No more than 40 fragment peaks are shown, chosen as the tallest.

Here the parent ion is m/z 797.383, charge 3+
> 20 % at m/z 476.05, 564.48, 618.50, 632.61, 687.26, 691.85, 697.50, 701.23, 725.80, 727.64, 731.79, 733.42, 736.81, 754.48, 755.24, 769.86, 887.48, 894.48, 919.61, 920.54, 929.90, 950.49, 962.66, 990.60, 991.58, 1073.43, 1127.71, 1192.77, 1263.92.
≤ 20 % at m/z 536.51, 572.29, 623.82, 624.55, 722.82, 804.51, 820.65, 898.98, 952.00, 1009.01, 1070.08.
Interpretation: EGDLRLHELEAHADADTAAEAR - probable
Mods: none | Monoisotopic mass: 2389.1258 Da | Backbone bonds with an ion: 10 of 21 | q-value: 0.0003 | From protein: 3-hydroxy-3-methylglutaryl-coenzyme A reductase (hmgA, Q59468) | Residues: 13-34 | Organism: Haloferax volcanii | Measured neutral mass: 2389.127 Da
Peaks accounted for:
618.50: y6+
733.42: y7+
804.51: y8+
919.61: y9+
990.60: y10+
1127.71: y11+
564.48: y11++
697.50: y19+++
950.49: b8+
476.05: b8++
1192.77: b10+
1263.92: b11+
632.61: b11++
701.23: b12++
736.81: b13++
1073.43: b20++
727.64: b13-H2O++
820.65: b15-H2O++
920.54: y9+ isotope
991.58: y10+ isotope

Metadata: The biological material was derived from Haloferax volcanii. Recorded for this sample: material: cytoplasmic extract, nickel affinity eluate; extract: His6-tag co-affinity isolation, tryptic digest. Protease for the digest: trypsin. Instrument: LTQ Orbitrap Velos, CID. Low-resolution MS/MS; allow 0.5 m/z on fragment masses.